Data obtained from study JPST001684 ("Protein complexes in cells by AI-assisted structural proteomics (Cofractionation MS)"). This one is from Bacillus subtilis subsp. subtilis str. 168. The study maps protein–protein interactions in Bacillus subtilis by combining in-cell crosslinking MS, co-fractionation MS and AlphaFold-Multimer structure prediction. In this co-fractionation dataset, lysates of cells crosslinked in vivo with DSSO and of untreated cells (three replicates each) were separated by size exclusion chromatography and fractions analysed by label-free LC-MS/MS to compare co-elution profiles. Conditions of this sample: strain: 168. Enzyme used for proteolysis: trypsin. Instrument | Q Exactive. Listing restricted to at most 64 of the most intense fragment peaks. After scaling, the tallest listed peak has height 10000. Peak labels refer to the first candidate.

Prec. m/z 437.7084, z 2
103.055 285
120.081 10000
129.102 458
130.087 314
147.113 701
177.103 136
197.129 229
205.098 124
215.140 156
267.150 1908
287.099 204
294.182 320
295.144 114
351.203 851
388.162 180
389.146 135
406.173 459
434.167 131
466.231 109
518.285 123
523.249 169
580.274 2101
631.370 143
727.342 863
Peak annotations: imm(F) at 120.081; y6 at 580.274; a2 at 267.150; y7 at 727.342; y3 at 351.203; y1 at 147.113; y1-H2O at 129.102; y2 at 294.182; y1-NH3 at 130.087; internal GGDG at 287.099; y5 at 523.249; internal FG-CO at 177.103; internal FG at 205.098; b2 at 295.144; y4 at 466.231
Peptide call: FFGGDGFK [0.99]
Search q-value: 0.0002 | Source protein: Phosphoglucosamine mutase (glmM, O34824) | Residues: 111-118 | Species: Bacillus subtilis | Precursor neutral mass: 873.402 Da | Residues the ladder does not order: none